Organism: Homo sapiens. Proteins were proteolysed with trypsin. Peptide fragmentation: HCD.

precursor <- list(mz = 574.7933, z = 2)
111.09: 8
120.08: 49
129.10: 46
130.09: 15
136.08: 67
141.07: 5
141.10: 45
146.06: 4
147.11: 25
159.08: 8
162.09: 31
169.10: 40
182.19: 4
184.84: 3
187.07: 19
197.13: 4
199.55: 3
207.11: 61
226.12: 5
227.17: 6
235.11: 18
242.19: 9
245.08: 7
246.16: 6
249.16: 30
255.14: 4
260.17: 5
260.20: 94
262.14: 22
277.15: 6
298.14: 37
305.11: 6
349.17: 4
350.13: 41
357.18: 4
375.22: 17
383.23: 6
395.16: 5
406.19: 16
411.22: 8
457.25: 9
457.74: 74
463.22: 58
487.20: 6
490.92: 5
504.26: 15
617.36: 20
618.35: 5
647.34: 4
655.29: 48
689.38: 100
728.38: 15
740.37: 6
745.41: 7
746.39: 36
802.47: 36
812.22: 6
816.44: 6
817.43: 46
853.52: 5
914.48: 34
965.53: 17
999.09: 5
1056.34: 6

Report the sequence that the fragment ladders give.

A neutral mass of 1147.572 Da follows from the precursor at m/z 574.7933 with charge 2+.

y-ion series, C-terminus onward, starting at 19.018 (water plus a proton):
y1 147.11: +128.09 = K
y2 260.20: +113.09 = L/I
y3 375.22: +115.02 = a gap consistent with D
y4 504.26: +129.04 = E
y5 617.36: +113.10 = L/I
y6 746.39: +129.03 = E
y7 817.43: +71.04 = A
y8 914.48: +97.05 = P
From the last y ion up to MH+: 234.10 = a gap (could be A + Y, or F + S, or H + P, in either order)

From these steps alone: <gap 234.10>PAELE<gap 115.02>LK. L stands for leucine or isoleucine, which have the same mass.

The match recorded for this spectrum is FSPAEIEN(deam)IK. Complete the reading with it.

234.10: FS, 234.100 by calculation
115.02: N(deam), 115.027 by calculation
Peptide mass: 1147.576 Da (calculated).

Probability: 99%
Annotated peaks: 260.20: y2, 457.74: y8^2, 207.11: a2, 120.08: immonium F, 655.29: int PAEIEN(deam), 129.10: y1-18, 817.43: y7, 298.14: int PAE, 746.39: y6, 914.48: y8, 147.11: y1, 617.36: y5, 235.11: b2, 375.22: y3, 504.26: y4, 130.09: y1-17, 728.38: y6-18, 242.19: y2-18, 411.22: int PAEI, 487.20: int EIEN(deam)